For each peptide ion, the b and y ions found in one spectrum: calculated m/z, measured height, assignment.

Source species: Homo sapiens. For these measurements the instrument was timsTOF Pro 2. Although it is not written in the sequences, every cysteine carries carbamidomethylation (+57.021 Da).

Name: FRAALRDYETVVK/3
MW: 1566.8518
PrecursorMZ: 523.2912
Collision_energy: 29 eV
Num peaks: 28
246.181 16 y2
304.177 7 b2
345.250 5 y3
358.222 10 b6++
375.214 5 b3
415.735 8 b7++
427.219 6 y7++
446.251 6 b4
446.297 14 y4
497.267 15 b8++
559.335 7 b5
561.788 27 b9++
561.811 11 y9++
575.340 10 y5
597.330 8 y10++
612.312 69 b10++
632.848 17 y11++
661.846 100 b11++
710.899 8 y12++
711.380 40 b12++
715.436 4 b6
738.403 6 y6
830.463 5 b7
853.430 6 y7
993.526 5 b8
1122.569 1 b9
1223.617 3 b10
1322.685 1 b11

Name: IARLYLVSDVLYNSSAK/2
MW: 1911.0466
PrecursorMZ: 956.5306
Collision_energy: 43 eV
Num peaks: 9
506.257 33 y5
730.461 47 b6
782.404 34 y7
829.529 33 b7
916.561 24 b8
996.500 100 y9
1031.588 22 b9
1083.532 46 y10
1130.657 38 b10

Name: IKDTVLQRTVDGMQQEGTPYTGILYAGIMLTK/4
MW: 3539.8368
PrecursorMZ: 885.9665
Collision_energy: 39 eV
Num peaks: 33
248.160 67 y2
361.245 46 y3
367.217 95 y7++
492.285 41 y4
505.291 33 y9++
605.369 57 y5
635.362 67 b11++
640.868 27 y12++
662.391 98 y6
729.393 76 b13++
733.428 92 y7
770.926 100 y14++
793.422 52 b14++
857.451 90 b15++
896.491 75 y8
914.482 98 y17++
921.973 84 b16++
950.483 16 b17++
954.573 50 b8
1001.007 89 b18++
1009.575 38 y9
1042.540 7 y19++
1055.621 40 b9
1122.659 35 y10
1131.065 14 b20++
1154.689 46 b10
1179.681 37 y11
1181.589 54 b21++
1210.100 64 b22++
1266.642 72 b23++
1280.728 37 y12
1323.184 59 b24++
1468.745 37 b27++

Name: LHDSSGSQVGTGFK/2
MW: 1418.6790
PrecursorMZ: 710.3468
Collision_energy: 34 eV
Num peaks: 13
251.150 79 b2
366.177 74 b3
452.250 63 y4
453.209 74 b4
540.241 63 b5
608.340 35 y6
684.295 49 b7
812.353 72 b8
911.422 41 b9
967.484 21 y10
1054.516 53 y11
1169.543 59 y12
1273.581 100 b13

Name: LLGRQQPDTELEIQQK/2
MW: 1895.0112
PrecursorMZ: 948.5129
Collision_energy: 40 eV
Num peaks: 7
403.230 100 y3
440.298 75 b4
516.314 46 y4
696.415 96 b6
988.531 18 y8
1200.611 38 y10
1328.669 31 y11

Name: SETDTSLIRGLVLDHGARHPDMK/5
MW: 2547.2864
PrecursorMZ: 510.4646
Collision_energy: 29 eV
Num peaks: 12
217.082 71 b2
278.153 55 y2
318.130 37 b3
456.229 60 y8++
490.233 39 y4
524.759 78 y9++
627.292 68 y5
638.814 100 y11++
688.349 36 y12++
773.401 38 y14++
819.428 50 b15++
854.430 45 y7

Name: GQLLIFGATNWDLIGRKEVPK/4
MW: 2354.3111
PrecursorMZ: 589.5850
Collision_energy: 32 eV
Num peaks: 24
244.166 42 y2
299.171 40 b3
343.234 34 y3
412.255 30 b4
472.277 34 y4
520.335 40 y9++
525.340 69 b5
577.848 77 y10++
600.372 33 y5
670.888 54 y11++
727.909 29 y12++
729.429 18 b7
778.433 60 y13++
813.494 38 y7
813.952 11 y14++
842.462 100 y15++
915.997 78 y16++
926.578 22 y8
972.539 35 y17++
1029.081 36 y18++
1039.662 31 y9
1056.584 8 b19++
1154.689 9 y10
1340.769 14 y11

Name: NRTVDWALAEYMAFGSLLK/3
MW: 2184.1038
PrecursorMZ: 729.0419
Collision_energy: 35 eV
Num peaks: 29
373.281 43 y3
422.209 17 b7++
460.313 14 y4
471.267 20 b4
478.751 52 b8++
514.270 39 b9++
515.276 46 y9++
517.334 66 y5
578.791 52 b10++
579.797 72 y10++
586.294 65 b5
660.323 33 b11++
664.403 79 y6
725.843 80 b12++
735.440 58 y7
772.374 57 b6
843.411 100 b7
863.406 32 b15++
866.480 69 y8
956.495 62 b8
1027.532 30 b9
1029.544 52 y9
1156.575 17 b10
1158.586 43 y10
1229.623 39 y11
1319.638 22 b11
1342.708 27 y12
1450.678 14 b12
1521.715 45 b13

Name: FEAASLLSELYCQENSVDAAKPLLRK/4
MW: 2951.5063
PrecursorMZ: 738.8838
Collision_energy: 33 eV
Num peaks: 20
529.382 56 y4
619.309 65 b6
626.435 95 y5
656.391 62 y12++
720.912 56 y13++
732.393 22 b7
754.530 43 y6
784.941 82 y14++
864.957 43 y15++
896.604 33 y8
946.488 91 y16++
948.467 27 b9
1003.030 69 y17++
1011.631 41 y9
1061.551 41 b10
1067.552 100 y18++
1110.699 28 y10
1111.068 65 y19++
1167.610 71 y20++
1311.774 39 y12